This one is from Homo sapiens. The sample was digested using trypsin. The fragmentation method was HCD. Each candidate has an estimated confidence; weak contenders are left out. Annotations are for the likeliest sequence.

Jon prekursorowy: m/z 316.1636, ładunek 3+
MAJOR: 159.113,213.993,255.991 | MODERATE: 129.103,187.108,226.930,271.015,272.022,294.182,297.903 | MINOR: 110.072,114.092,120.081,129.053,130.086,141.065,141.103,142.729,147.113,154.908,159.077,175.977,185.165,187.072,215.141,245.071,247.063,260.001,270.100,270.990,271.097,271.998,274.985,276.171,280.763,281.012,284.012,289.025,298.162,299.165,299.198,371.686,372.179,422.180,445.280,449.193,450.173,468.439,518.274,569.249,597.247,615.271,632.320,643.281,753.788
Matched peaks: 147.113 -> y1 | 294.182 -> y2 | 518.274 -> y4 | 632.320 -> y5 | 187.108 -> b2 | 129.103 -> y1-H2O | 130.086 -> y1-NH3 | 276.171 -> y2-H2O | 371.686 -> y6-H2O 2+ | 372.179 -> y6-NH3 2+ | 159.113 -> a2 | 110.072 -> imm(H) | 120.081 -> imm(F)
Peptide candidates: {"SVQNSHFK": "very strong, 98%"}
Modifications: none | Elemental formula: C41H63N13O13 | Calculated monoisotopic mass: 945.4668 Da | Precursor mass error: +2.3 ppm | Protein match: Dual specificity protein kinase TTK (TTK, P33981) | Position in protein: 329-336 | Organism: Homo sapiens | Residues the ladder does not order: S1-V2, S5-H6